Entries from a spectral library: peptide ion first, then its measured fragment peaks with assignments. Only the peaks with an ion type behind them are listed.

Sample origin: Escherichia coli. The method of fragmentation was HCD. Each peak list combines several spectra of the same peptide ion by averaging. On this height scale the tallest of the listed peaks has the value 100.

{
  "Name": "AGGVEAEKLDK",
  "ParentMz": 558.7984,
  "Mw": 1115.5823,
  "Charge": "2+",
  "peaks": {"129.065": [19, "b2"], "129.102": [83, "y1-H2O"], "130.086": [22, "y1-NH3"], "147.112": [33, "y1"], "157.097": [12, "internal-GV"], "186.087": [47, "b3"], "214.119": [10, "internal-GGV"], "257.160": [69, "a4"], "262.139": [22, "y2"], "285.155": [19, "b4"], "375.224": [16, "y3"], "407.719": [11, "y7-H2O++"], "416.725": [10, "y7++"], "442.267": [7, "internal-AEKL"], "458.229": [7, "internal-EAEK"], "466.257": [13, "y8++"], "494.769": [20, "y9++"], "503.317": [14, "y4"], "523.280": [36, "y10++"], "632.359": [22, "y5"], "703.396": [58, "y6"], "814.430": [25, "y7-H2O"], "832.438": [100, "y7"], "988.525": [11, "y9"]}
}
Estimated probability: 99%

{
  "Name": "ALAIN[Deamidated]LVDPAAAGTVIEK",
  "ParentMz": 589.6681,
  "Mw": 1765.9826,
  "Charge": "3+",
  "peaks": {"129.102": [35, "y1-H2O"], "130.086": [24, "y1-NH3"], "141.102": [10, "internal-PA-CO"], "143.082": [4, "internal-AA"], "147.113": [36, "y1"], "157.133": [100, "a2"], "169.097": [22, "internal-PA"], "185.091": [4, "internal-DP-CO"], "201.123": [30, "internal-TV"], "213.087": [7, "internal-DP"], "240.134": [17, "internal-PAA"], "256.165": [60, "b3"], "258.145": [19, "y2-H2O"], "276.156": [8, "y2"], "300.154": [6, "internal-AIN[Deamidated]"], "311.171": [7, "internal-PAAA"], "314.207": [4, "internal-TVI"], "341.254": [5, "a4"], "369.251": [7, "b4"], "389.240": [18, "y3"], "443.211": [10, "internal-N[Deamidated]LVD"], "484.270": [6, "b5"], "488.309": [5, "y4"], "597.356": [6, "b6"], "646.382": [44, "y6"], "717.415": [26, "y7"], "788.450": [37, "y8"], "811.455": [5, "b8"], "859.487": [7, "y9"], "938.526": [5, "y10-H2O"], "956.534": [10, "y10"], "1071.558": [6, "y11"], "1170.627": [5, "y12"]}
}
Estimated probability: 99%

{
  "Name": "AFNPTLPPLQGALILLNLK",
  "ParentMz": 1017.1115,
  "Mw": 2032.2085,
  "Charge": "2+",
  "peaks": {"120.081": [8, "imm. F"], "129.102": [2, "y1-H2O"], "147.113": [2, "y1"], "171.113": [2, "internal-PT-CO"], "181.097": [15, "internal-PT-H2O"], "191.117": [8, "a2"], "199.107": [7, "internal-PT"], "212.102": [7, "internal-NP"], "215.138": [2, "internal-TL"], "219.112": [9, "b2"], "260.197": [2, "y2"], "262.118": [6, "internal-FN"], "295.139": [17, "internal-NPT-H2O"], "313.150": [5, "internal-NPT"], "333.155": [23, "b3"], "355.233": [2, "internal-GALI"], "374.239": [5, "y3"], "436.258": [9, "internal-PPLQ"], "487.323": [3, "y4"], "493.272": [2, "internal-PPLQG"], "513.243": [13, "b5-H2O"], "531.250": [3, "b5"], "564.313": [2, "internal-PPLQGA"], "600.405": [8, "y5"], "626.331": [12, "b6-H2O"], "627.316": [16, "b6-NH3"], "644.344": [11, "b6"], "695.443": [63, "y13++"], "826.569": [2, "y7"], "954.635": [9, "y9"], "1082.695": [3, "y10"], "1195.764": [2, "y11"], "1292.806": [9, "y12"], "1372.848": [6, "y13-NH3"], "1389.883": [100, "y13"], "1502.961": [2, "y14"]}
}
Estimated probability: 99%

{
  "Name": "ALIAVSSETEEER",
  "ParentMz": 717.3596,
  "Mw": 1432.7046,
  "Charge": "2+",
  "peaks": {"143.118": [13, "internal-AV-CO"], "157.134": [35, "a2"], "158.093": [5, "y1-NH3"], "171.113": [14, "internal-AV"], "175.119": [54, "y1"], "185.129": [62, "b2"], "258.146": [5, "internal-AVS"], "284.197": [4, "internal-IAV"], "298.213": [44, "b3"], "304.162": [11, "y2"], "369.249": [23, "b4"], "562.244": [6, "y4"], "663.294": [17, "y5"], "792.339": [9, "y6"], "879.369": [25, "y7"], "966.401": [100, "y8"], "1065.470": [50, "y9"], "1136.508": [56, "y10"], "1249.592": [10, "y11"]}
}
Estimated probability: 99%